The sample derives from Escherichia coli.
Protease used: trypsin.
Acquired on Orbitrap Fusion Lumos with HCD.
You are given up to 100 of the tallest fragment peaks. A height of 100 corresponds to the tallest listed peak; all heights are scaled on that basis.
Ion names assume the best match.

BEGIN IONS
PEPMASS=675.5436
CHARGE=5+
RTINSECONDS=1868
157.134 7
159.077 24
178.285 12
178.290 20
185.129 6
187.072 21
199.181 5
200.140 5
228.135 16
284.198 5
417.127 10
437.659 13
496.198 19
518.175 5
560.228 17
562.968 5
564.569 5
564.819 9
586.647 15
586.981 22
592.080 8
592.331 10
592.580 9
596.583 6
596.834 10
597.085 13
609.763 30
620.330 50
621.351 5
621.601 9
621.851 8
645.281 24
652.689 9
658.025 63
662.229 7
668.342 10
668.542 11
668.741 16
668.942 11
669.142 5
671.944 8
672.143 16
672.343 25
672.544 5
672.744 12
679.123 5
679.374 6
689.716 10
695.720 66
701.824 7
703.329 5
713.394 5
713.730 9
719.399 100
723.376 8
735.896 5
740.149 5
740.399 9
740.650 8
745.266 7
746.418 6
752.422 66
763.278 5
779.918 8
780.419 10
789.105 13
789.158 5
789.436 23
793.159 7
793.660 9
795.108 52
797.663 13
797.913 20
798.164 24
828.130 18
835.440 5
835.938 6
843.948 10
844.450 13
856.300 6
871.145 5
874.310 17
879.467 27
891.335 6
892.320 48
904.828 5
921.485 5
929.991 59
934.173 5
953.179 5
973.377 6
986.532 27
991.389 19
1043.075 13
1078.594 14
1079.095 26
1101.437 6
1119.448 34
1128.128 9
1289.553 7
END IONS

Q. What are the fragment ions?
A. 723.376 = y12++, 779.918 = y13++ +I, 843.948 = y14++ +Q, 562.968 = y14+++, 879.467 = y15++ +A, 586.647 = y15+++, 929.991 = y16++ +T, 620.330 = y16+++, 986.532 = y17++ +L, 658.025 = y17+++, 1043.075 = y18++ +L, 695.720 = y18+++, 1078.594 = y19++ +A, 719.399 = y19+++, 1128.128 = y20++ +V, 752.422 = y20+++, 795.108 = y21+++ +Q, 828.130 = y22+++ +V, 871.145 = y23+++ +E, 904.828 = y24+++ +T, 187.072 = b2 +DA, 417.127 = b4 +N(+0.98)D, 518.175 = b5 +T, 662.229 = b7 +GS, 763.278 = b8 +T, 892.320 = b9 +E, 991.389 = b10 +V, 1119.448 = b11 +Q, 1289.553 = b13 +VA, 835.440 = y14-NH3++, 921.485 = y16-NH3++, 745.266 = b8-H2O, 874.310 = b9-H2O, 973.377 = b10-H2O, 1101.437 = b11-H2O, 159.077 = a2, 671.944 = parent-H2O^5, 672.143 = parent-NH3^5, 157.134 = int AL-CO, 185.129 = int AL, 200.140 = int VQ-CO, 228.135 = int VQ, 284.198 = int VAL, 586.981 = y15+++ 13C, 672.343 = parent-NH3^5 13C, 672.544 = parent-NH3^5 13C2, 672.744 = parent-NH3^5 13C3, 780.419 = y13++ 13C, 835.938 = y14-NH3++ 13C, 844.450 = y14++ 13C, 1079.095 = y19++ 13C

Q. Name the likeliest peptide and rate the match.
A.
* DAN(+0.98)DTGSTEVQVALLTAQINHLQGHFAEHKK	probable, 95%